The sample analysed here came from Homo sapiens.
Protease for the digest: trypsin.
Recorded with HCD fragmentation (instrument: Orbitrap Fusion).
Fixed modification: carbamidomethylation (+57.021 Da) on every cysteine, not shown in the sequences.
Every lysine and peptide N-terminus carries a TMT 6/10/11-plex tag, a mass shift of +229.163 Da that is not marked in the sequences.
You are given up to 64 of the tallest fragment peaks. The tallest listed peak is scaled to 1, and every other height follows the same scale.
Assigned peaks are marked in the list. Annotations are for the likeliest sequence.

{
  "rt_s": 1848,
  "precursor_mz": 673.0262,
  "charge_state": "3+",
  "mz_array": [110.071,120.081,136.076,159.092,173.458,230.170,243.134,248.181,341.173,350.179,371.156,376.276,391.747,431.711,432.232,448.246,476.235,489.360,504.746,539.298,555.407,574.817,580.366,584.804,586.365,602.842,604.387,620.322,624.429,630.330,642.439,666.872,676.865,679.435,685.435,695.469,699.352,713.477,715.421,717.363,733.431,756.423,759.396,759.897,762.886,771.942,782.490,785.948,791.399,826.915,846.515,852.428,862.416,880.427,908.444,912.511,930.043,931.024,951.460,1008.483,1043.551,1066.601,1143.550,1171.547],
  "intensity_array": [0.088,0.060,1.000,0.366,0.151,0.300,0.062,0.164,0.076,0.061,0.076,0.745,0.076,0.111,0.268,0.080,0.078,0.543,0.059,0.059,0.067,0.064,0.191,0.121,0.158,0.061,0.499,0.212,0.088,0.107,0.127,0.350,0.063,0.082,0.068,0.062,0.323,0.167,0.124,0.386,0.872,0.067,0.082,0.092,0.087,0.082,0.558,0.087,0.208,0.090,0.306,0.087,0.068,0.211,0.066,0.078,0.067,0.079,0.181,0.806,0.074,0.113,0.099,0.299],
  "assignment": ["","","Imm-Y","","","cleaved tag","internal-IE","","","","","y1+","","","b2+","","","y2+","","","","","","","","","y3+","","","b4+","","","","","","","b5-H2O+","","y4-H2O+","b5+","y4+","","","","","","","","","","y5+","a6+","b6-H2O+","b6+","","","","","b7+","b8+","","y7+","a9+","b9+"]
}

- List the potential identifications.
    SDPTSYAGYIEDLK | very strong, 99%